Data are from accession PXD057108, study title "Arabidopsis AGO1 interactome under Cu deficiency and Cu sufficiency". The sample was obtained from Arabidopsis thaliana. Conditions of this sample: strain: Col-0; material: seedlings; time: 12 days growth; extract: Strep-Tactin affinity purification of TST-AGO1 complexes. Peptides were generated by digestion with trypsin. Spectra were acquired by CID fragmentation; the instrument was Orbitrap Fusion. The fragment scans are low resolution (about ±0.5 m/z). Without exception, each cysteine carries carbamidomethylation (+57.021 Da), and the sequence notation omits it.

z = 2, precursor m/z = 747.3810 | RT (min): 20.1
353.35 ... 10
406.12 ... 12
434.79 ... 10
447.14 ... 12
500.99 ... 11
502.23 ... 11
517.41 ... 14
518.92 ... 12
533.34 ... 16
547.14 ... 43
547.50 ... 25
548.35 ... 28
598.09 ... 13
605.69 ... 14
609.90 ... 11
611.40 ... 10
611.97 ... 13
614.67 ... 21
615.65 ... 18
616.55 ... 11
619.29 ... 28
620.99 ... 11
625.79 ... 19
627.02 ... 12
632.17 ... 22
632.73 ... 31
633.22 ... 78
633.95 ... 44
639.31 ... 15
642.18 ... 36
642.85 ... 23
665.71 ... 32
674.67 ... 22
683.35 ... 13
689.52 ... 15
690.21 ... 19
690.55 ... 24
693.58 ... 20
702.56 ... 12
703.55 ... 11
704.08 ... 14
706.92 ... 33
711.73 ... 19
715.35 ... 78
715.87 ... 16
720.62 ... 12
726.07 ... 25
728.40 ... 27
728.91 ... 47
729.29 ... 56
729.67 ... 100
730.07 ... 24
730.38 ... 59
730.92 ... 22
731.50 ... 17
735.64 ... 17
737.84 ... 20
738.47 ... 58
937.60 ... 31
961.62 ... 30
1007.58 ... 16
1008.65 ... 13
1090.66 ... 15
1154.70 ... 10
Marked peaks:
ion	m/z
y5	633.22
y8 +TQV	961.62
y9 +E	1090.66
b4	533.34
y10 2+ or b10 2+	609.90
parent-H2O 2+	738.47
Putative peptide: M[Oxidation]KKETQVEVEEK
ID confidence: very high, 99%
Modified residues: oxidation on M1; Molecular formula: C62H108N16O24S; Precursor mass error: +2.1 ppm; Share of listed intensity explained: 13%; Bonds covered: 3 of 11; Observed mass: 1492.747 Da